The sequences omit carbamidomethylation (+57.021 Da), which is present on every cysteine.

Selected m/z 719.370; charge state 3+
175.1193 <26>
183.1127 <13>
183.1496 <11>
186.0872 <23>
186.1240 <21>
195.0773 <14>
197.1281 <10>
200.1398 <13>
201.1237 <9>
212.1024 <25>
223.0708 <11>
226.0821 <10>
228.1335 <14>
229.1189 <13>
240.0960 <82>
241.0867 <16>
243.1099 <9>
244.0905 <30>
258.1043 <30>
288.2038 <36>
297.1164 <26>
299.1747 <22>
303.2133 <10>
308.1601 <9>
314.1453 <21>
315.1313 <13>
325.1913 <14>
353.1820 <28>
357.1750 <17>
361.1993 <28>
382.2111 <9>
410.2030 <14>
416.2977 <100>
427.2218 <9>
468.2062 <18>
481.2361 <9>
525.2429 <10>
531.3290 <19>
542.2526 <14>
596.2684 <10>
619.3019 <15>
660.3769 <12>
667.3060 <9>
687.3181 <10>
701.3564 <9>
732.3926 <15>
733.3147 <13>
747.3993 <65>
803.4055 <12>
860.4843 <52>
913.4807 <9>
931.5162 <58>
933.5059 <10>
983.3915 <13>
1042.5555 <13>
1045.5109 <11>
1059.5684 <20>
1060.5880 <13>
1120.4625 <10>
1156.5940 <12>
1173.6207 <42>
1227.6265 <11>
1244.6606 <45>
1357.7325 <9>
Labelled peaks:
y2 +RK	303.2133
y3 +I	416.2977
y4 +D	531.3290
y5 +E	660.3769
y6 +S	747.3993
y7 +L	860.4843
y8 +A	931.5162
y9 +Q	1059.5684
y10 +N	1173.6207
y11 +A	1244.6606
y12 +L	1357.7325
b2 +EQ	258.1043
y3-NH3++	200.1398
y9-NH3	1042.5555
y10-NH3	1156.5940
y11-NH3	1227.6265
b2-H2O	240.0960
b2-NH3	241.0867
b3-H2O	353.1820
b4-H2O	468.2062
b5-H2O	596.2684
b6-H2O	667.3060
int(LS-H2O)	183.1127
int(AN)	186.0872
int(LS)	201.1237
int(NL)	228.1335
int(LD)	229.1189
int(NQ)	243.1099
int(DQ)	244.0905
int(QAN)	314.1453
int(DQA)	315.1313
int(QLD)	357.1750
Candidate: EQLDQANLANQALSEDIRK, probability 99%
PTMs: none
Molecular formula: C89H150N28O34
Calculated monoisotopic mass: 2155.0869 Da
Matched intensity: 64%
Backbone bonds with an ion: 12 of 18
Species: Mus musculus
Order taken from the database: E1-Q2, L3-N7, R18-K19

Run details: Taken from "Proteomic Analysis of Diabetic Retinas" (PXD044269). Sample organism: Mus musculus. The study asks how diabetes changes the retinal proteome and O-glycoproteome in mice. Retinas from streptozotocin-induced diabetic and vehicle-treated control mice were taken 12 weeks after injection and analysed by global GeLC-MS/MS proteomics, with a separate O-glycan enriched workflow. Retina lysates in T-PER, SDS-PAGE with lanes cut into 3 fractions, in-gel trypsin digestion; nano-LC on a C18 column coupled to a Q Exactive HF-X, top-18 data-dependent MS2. Recorded for this sample: strain: C57BL/6J; material: retina; extract: global proteome (no glycan enrichment). Enzymatic digestion was performed using trypsin. Fragmentation mode: HCD.